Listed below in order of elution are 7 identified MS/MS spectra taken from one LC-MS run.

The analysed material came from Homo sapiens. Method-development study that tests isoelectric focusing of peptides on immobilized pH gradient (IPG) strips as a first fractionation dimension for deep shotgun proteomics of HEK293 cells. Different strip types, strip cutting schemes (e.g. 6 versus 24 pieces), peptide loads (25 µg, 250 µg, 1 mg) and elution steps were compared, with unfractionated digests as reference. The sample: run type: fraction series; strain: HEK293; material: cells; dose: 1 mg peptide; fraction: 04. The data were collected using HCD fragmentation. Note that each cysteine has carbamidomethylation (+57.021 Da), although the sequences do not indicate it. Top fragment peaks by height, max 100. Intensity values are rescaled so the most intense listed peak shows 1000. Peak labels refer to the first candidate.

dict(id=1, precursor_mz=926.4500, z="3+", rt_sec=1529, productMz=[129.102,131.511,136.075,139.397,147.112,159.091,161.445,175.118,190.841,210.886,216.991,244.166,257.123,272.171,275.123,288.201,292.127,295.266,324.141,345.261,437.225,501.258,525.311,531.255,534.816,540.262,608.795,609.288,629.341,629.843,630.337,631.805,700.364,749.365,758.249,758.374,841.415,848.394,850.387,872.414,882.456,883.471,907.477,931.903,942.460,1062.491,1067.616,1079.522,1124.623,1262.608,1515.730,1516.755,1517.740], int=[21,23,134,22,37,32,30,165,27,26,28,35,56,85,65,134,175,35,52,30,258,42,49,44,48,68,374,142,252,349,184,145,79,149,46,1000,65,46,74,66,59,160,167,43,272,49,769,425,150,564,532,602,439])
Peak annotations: 175.12: y1; 288.20: y2; 841.42: y6; 942.46: y7; 1079.52: y8; 540.26: y8++; 608.80: y9++; 1515.73: y11; 758.37: y11++; 1062.49: y8-NH3; 531.26: y8-H2O++; 749.37: y11-H2O++; 437.23: internal IWH; 136.08: immonium Y; 159.09: immonium W
Proposed peptide: IITNWDDM[Oxidation]EKIWHHTFYNELR
Confidence: 90%
Also possible: none in contention

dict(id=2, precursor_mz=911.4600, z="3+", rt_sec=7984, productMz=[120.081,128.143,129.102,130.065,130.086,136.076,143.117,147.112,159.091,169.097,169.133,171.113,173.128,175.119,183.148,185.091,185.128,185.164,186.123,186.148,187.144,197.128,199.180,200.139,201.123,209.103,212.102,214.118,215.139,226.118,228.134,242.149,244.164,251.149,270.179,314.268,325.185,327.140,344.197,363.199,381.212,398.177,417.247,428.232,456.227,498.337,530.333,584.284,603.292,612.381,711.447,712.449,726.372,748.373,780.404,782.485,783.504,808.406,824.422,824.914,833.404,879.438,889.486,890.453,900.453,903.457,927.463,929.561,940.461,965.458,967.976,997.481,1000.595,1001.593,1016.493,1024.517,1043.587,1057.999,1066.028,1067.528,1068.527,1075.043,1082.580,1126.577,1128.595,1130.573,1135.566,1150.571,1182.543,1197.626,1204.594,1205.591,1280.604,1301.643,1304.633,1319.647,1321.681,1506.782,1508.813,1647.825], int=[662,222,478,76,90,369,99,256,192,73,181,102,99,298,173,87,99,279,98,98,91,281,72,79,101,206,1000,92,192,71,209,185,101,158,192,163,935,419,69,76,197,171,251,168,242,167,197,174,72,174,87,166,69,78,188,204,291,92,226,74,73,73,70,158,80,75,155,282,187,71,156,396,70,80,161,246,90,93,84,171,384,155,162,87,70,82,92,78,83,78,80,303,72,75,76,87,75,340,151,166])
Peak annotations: 327.14: y3; 398.18: y4; 940.46: y9; 997.48: y10; 1068.53: y11; 1205.59: y12; 603.29: y12++; 1304.63: y13; 1647.83: y16; 824.42: y16++; 903.46: y18++; 967.98: y19++; 1024.52: y20++; 1075.04: y21++; 1204.59: y23++; 212.10: b2; 325.19: b3; 456.23: b4; 584.28: b5; 927.46: b8; 1066.03: y21-H2O++; 780.40: b7-H2O; 1067.53: b10-H2O; 428.23: a4; 226.12: internal AGP; 344.20: internal PVF; 120.08: immonium F
Proposed peptide: PNLMQTLEGTPVFVHAGPFANIAHGN
Confidence: 90%
Also possible: none in contention

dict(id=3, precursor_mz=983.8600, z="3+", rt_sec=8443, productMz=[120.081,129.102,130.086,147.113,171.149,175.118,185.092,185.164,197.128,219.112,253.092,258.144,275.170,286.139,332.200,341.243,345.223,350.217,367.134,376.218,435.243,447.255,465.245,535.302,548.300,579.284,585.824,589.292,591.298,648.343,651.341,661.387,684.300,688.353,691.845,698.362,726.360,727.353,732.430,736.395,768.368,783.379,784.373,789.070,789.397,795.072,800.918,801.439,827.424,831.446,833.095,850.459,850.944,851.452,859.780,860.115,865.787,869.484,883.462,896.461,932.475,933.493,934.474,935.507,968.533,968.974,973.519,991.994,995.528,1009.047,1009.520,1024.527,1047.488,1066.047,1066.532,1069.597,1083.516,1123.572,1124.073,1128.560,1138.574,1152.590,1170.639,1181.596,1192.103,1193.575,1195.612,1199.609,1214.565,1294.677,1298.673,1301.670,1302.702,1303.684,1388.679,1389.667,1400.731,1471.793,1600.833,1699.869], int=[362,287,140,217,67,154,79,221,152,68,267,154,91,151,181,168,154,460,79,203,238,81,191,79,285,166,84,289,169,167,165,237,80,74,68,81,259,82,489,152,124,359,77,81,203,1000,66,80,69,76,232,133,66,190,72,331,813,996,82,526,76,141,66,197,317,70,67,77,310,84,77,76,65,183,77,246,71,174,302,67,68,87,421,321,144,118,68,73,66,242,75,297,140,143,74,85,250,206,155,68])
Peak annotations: 147.11: y1; 275.17: y2; 376.22: y3; 447.26: y4; 548.30: y5; 661.39: y6; 732.43: y7; 869.48: y8; 435.24: y8++; 1069.60: y10; 535.30: y10++; 1170.64: y11; 585.82: y11++; 1301.67: y12; 651.34: y12++; 1471.79: y14; 736.40: y14++; 1600.83: y15; 800.92: y15++; 850.46: y16++; 935.51: y18++; 1009.05: y19++; 1066.05: y20++; 1123.57: y21++; 1192.10: y22++; 865.79: y24+++; 129.10: y1-H2O; 130.09: y1-NH3; 258.14: y2-NH3; 932.48: b17-NH3++; 286.14: internal VEG; 350.22: internal VIH; 367.13: internal HDN; 465.25: internal VIHD; 120.08: immonium F; 1124.07: y21++ isotope
Proposed peptide: [Acetyl]-LAKVIHDNFGIVEGLMTTVHAITATQK
Confidence: 95%
Also possible: LAK[Acetyl]VIHDNFGIVEGLMTTVHAITATQK [5%]

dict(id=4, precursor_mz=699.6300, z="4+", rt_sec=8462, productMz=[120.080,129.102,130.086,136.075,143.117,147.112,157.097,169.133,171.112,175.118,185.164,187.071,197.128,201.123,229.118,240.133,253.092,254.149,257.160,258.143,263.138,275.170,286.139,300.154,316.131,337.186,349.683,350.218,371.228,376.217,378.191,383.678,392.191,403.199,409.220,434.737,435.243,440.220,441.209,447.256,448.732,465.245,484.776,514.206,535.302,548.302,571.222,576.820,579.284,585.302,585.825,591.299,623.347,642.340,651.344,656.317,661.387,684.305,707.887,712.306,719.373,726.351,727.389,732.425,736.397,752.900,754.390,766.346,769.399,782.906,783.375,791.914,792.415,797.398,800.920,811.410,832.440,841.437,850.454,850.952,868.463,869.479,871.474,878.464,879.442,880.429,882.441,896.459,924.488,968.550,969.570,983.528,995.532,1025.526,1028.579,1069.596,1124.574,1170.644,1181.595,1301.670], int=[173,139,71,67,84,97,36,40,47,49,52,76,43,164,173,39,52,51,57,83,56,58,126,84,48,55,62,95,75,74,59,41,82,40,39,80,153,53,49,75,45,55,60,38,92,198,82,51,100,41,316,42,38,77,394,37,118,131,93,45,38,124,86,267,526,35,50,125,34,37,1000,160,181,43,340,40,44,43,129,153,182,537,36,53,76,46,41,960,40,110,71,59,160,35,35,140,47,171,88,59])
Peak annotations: 147.11: y1; 275.17: y2; 376.22: y3; 447.26: y4; 548.30: y5; 661.39: y6; 732.43: y7; 869.48: y8; 435.24: y8++; 968.55: y9; 484.78: y9++; 1069.60: y10; 535.30: y10++; 1170.64: y11; 585.83: y11++; 651.34: y12++; 707.89: y13++; 736.40: y14++; 800.92: y15++; 850.45: y16++; 129.10: y1-H2O; 130.09: y1-NH3; 257.16: y2-H2O; 258.14: y2-NH3; 576.82: y11-H2O++; 642.34: y12-H2O++; 727.39: y14-H2O++; 791.91: y15-H2O++; 143.12: internal GI-CO; 171.11: internal GI; 187.07: internal EG; 201.12: internal TV; 229.12: internal VE; 253.09: internal HD; 286.14: internal VEG; 300.15: internal EGL; 350.22: internal VIH; 403.20: internal GLMT; 409.22: internal TVHA; 465.25: internal VIHD; 514.21: internal HDNF; 120.08: immonium F; 792.42: y15-H2O++ isotope; 850.95: y16++ isotope
Proposed peptide: AKVIHDNFGIVEGLMTTVHAITATQK with an M+1 precursor
Confidence: 85%
Also possible: none in contention

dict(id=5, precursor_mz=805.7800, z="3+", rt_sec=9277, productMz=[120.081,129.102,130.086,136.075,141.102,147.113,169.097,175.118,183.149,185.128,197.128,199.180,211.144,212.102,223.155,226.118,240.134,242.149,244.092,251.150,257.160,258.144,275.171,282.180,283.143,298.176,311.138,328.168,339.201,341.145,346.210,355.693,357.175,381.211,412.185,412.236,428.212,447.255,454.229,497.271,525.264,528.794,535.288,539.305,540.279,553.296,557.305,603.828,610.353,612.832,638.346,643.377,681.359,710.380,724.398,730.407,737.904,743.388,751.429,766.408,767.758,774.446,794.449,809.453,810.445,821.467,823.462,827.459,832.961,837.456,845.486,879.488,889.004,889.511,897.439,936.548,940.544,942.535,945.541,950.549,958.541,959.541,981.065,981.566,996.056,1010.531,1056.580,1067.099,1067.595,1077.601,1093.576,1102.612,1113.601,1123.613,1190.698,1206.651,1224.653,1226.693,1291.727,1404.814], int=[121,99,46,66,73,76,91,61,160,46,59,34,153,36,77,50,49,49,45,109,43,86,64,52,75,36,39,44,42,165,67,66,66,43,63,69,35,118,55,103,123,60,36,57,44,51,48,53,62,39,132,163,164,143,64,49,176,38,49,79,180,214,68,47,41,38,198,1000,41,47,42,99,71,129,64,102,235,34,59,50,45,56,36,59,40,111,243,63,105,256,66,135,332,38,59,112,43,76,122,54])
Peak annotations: 147.11: y1; 275.17: y2; 346.21: y3; 447.26: y4; 643.38: y6; 730.41: y7; 827.46: y8; 940.54: y9; 1077.60: y10; 539.31: y10++; 1190.70: y11; 1291.73: y12; 1404.81: y13; 889.00: y16++; 945.54: y17++; 981.07: y18++; 1067.10: y20++; 1102.61: y21++; 767.76: y22+++; 211.14: b2; 282.18: b3; 339.20: b4; 454.23: b5; 525.26: b6; 638.35: b7; 751.43: b8; 879.49: b9; 1010.53: b10; 1123.61: b11; 1224.65: b12; 737.90: b14++; 794.45: b15++; 129.10: y1-H2O; 130.09: y1-NH3; 257.16: y2-H2O; 258.14: y2-NH3; 809.45: y8-H2O; 823.46: y15-H2O++; 936.55: y17-H2O++; 1206.65: b12-H2O; 183.15: a2; 497.27: a6; 610.35: a7; 141.10: internal PA-CO; 169.10: internal PA; 185.13: internal AL; 197.13: internal PV; 223.16: internal IH-CO; 226.12: internal PAG; 242.15: internal LQ; 244.09: internal AGD; 251.15: internal IH; 298.18: internal LPS; 341.15: internal PAGD; 357.18: internal GDAL; 381.21: internal PSPV; 553.30: internal PSPVTA; 889.51: y16++ isotope; 981.57: y18++ isotope; 1067.60: y20++ isotope
Proposed peptide: LPAGDALLQMITIHLPSPVTAQK with an M+1 precursor
Confidence: 90%
Also possible: none in contention

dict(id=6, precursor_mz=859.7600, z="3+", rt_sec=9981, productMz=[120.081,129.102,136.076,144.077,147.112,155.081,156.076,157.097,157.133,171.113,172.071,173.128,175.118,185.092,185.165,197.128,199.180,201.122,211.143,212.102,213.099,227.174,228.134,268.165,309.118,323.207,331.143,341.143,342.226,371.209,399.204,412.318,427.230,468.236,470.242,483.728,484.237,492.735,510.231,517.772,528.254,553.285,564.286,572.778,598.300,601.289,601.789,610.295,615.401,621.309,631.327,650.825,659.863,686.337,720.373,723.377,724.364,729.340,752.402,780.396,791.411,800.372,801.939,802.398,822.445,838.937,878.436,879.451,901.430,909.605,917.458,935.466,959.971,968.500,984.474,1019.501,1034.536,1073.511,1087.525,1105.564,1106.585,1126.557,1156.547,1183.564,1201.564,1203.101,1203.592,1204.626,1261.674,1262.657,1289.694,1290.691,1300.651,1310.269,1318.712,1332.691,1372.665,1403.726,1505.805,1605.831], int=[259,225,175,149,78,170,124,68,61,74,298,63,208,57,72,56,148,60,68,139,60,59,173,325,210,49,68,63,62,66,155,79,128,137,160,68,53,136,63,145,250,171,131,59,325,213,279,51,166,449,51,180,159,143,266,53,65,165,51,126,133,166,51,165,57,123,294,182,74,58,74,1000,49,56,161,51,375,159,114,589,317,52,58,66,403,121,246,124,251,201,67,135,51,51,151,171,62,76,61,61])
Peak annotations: 156.08: y1; 213.10: y2; 427.23: y4; 564.29: y5; 621.31: y6; 720.37: y7; 791.41: y8; 878.44: y9; 935.47: y10; 468.24: y10++; 1034.54: y11; 517.77: y11++; 1105.56: y12; 553.29: y12++; 1204.63: y13; 1261.67: y14; 631.33: y14++; 1332.69: y15; 1403.73: y16; 1605.83: y18; 838.94: y19++; 968.50: y21++; 1203.10: y26++; 802.40: y26+++; 172.07: b1; 917.46: y10-H2O; 959.97: y21-NH3++; 309.12: b3-NH3; 144.08: a1; 228.13: internal AGV; 268.17: internal PGL; 331.14: internal MAQ; 399.20: internal PGLM; 470.24: internal PGLMA; 598.30: internal PGLMAQ; 1203.59: y26++ isotope
Proposed peptide: [Carbamyl]-QPGLMAQMATTAAGVAVGSAVGHTLGH with an M+1 precursor
Confidence: 90%
Also possible: none in contention

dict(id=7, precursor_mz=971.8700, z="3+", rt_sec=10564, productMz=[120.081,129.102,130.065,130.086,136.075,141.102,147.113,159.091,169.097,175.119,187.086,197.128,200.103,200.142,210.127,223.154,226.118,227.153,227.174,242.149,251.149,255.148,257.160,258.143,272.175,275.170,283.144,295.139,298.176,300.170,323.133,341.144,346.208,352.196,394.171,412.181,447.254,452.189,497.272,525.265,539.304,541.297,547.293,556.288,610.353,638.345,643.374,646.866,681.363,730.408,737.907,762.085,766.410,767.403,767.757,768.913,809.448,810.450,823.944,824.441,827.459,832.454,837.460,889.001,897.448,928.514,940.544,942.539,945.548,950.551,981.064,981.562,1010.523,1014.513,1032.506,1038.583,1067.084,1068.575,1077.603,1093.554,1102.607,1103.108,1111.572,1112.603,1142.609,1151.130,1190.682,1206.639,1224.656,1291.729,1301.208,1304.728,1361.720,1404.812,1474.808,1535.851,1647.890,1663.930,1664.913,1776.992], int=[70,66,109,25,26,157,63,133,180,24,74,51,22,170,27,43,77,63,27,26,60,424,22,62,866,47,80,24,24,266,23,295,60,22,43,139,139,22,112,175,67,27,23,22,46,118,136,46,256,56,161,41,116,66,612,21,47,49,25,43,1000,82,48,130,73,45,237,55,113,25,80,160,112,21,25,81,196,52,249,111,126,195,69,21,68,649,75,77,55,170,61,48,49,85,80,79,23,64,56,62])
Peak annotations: 147.11: y1; 275.17: y2; 346.21: y3; 447.25: y4; 643.37: y6; 730.41: y7; 827.46: y8; 940.54: y9; 1077.60: y10; 539.30: y10++; 1190.68: y11; 1291.73: y12; 1404.81: y13; 1535.85: y14; 1663.93: y15; 832.45: y15++; 1776.99: y16; 889.00: y16++; 945.55: y17++; 981.06: y18++; 1038.58: y19++; 1067.08: y20++; 1102.61: y21++; 1151.13: y22++; 129.10: y1-H2O; 130.09: y1-NH3; 257.16: y2-H2O; 258.14: y2-NH3; 809.45: y8-H2O; 823.94: y15-NH3++; 1142.61: y22-NH3++; 298.18: b4-H2O++; 1361.72: b12-NH3; 681.36: b12-NH3++; 141.10: internal PA-CO; 169.10: internal PA; 197.13: internal PV; 200.10: internal AQ; 223.15: internal IH-CO; 226.12: internal PAG; 227.17: internal LL; 242.15: internal LQ; 251.15: internal IH; 272.18: internal WL-CO; 300.17: internal WL; 341.14: internal PAGD; 352.20: internal TIH; 412.18: internal PAGDA; 497.27: internal PVTAQ; 525.27: internal PAGDAL; 159.09: immonium W; 824.44: y15-NH3++ isotope; 981.56: y18++ isotope; 1103.11: y21++ isotope
Proposed peptide: R[Deamidated]RWLPAGDALLQMITIHLPSPVTAQK
Confidence: 95%
Also possible: none in contention